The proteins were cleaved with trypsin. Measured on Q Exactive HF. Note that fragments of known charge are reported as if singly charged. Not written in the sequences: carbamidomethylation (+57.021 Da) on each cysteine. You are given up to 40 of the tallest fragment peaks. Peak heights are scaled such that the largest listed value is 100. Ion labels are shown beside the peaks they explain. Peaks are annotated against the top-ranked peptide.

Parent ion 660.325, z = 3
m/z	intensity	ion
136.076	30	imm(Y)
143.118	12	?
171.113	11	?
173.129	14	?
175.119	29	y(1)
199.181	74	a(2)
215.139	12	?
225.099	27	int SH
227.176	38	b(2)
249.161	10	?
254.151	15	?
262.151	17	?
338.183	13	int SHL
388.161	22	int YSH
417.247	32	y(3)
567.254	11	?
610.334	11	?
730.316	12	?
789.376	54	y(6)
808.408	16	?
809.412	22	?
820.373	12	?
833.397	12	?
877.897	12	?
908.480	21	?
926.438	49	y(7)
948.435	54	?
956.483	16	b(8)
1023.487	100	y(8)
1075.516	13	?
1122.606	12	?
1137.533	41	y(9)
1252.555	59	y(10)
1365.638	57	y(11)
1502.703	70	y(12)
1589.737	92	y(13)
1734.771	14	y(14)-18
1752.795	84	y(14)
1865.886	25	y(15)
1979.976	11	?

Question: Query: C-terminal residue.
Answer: R, that is, arginine.

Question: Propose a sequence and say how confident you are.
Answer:
#1 ILYSHLDNPHEQDIER [very high, 99%]

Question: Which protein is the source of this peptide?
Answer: Aconitate hydratase, mitochondrial (SMACR_03518, A0A8S9A201), residues 73 to 88.